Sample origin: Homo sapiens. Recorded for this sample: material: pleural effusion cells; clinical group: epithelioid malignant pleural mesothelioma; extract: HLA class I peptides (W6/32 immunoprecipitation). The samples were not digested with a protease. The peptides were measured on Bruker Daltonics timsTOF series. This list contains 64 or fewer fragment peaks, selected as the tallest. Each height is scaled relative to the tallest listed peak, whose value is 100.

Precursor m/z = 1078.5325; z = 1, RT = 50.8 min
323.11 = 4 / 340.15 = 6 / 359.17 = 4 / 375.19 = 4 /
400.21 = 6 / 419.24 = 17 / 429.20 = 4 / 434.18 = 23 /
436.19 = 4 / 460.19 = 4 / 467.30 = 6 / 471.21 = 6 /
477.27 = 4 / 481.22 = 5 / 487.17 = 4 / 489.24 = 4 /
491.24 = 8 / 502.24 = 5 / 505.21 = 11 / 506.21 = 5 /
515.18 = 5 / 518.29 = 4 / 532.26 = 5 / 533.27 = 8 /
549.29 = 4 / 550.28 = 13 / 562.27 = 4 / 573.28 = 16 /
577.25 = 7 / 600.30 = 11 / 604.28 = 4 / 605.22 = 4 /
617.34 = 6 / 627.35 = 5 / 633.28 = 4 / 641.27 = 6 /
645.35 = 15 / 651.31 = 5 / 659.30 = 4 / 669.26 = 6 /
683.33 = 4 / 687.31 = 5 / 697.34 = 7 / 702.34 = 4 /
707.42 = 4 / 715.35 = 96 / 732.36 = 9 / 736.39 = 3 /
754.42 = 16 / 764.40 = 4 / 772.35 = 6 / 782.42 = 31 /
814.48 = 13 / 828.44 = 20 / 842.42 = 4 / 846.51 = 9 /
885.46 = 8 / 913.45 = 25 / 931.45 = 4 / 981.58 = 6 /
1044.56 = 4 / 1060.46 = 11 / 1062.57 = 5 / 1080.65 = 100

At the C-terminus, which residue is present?
Phenylalanine, symbol F.

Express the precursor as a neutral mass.
Using (m/z − 1.00728) × 1, the mass is 1077.525 Da.

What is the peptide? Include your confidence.
SYLPLAHMF
Probability: 0.99

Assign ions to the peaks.
y3 434.18; y4 505.21; y6 715.35; y7 828.44; b6 645.35; b7 782.42; b8 913.45; b6-18 627.35; b7-18 764.40; a7 754.42; a8 885.46; int. AHM 340.15; int. PLAH 419.24; int. PLAHM 550.28

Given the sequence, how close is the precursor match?
Calculation gives m/z 1078.5390, hence an error of -6.0 ppm.

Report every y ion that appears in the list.
y3, y4, y6 and y7.

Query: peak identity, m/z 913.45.
At m/z 913.45 the ion is b8, which denotes the first 8 residues (SYLPLAHM), charge 1+.